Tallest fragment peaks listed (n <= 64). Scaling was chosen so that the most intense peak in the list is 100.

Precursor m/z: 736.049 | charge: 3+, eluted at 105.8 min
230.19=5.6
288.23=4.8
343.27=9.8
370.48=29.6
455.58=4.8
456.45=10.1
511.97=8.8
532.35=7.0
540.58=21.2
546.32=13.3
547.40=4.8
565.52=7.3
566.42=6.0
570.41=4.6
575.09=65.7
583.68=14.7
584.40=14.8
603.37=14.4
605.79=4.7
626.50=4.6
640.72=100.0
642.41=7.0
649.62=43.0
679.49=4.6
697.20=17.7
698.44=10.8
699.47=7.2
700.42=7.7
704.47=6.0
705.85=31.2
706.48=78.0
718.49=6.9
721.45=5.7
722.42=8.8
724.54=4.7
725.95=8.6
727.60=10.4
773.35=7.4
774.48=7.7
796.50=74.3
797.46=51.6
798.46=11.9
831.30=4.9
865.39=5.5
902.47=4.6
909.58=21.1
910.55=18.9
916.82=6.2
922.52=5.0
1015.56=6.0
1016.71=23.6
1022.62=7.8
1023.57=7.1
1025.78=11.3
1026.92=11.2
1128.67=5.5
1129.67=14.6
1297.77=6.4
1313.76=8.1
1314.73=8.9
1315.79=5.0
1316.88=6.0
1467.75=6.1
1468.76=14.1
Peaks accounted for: y2 +LR at 288.23 | y5 +PQE at 642.41 | y6(2+) +P at 370.48 | y7 +G at 796.50 | y8 +L at 909.58 | b3 +(+229.16)-GMQ at 546.32 | b4 +G at 603.37 | b5 +P at 700.42 | b8 +PPQ at 1022.62 | b9(2+) +G at 540.58 | b11 +SM at 1297.77 | b11(2+) at 649.62 | b13 +LG at 1467.75 | b18(2+) at 1016.71 | y6-18 at 721.45 | y6-17 at 722.42 | b10-18(2+) at 575.09 | y9-18(2+) or b8(2+) at 511.97 | b10(2+) or y11-18(2+) at 583.68 | b12(2+) or y13(2+) at 705.85 | b3 isotope at 547.40
Call: (+229.16)-GMQGPPPQGSMLGPPQELR, probability 99%
Modified residues: a TMT 6/10/11-plex tag on the N-terminus; Chemical formula: C92[13C]4H157N26[15N]O28S2; Monoisotopic mass: 2205.1237 Da; Cleavages seen: 11 of 18; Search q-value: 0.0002; Protein match: pre-mRNA 3' end processing protein WDR33 (WDR33, Q9C0J8); Position in protein: 835-853; Residues whose order the peaks leave open: G1-Q3, P6-Q8, S10-M11, P15-E17

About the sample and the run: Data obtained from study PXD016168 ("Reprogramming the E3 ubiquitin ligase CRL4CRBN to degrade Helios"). The sample analysed here came from Homo sapiens. The sample: run type: fraction series; strain: Jurkat; material: cells; health: T-cell acute lymphoblastic leukemia cell line; time: 4 hours; tmt channels: vehicle (DMSO) x3, ALV1 1 µM, ALV2 1 µM; fraction: 24. Proteins were subjected to digestion with trypsin. MS/MS on Orbitrap Fusion Lumos, fragmentation by CID. Fragment tolerance: 0.5 m/z.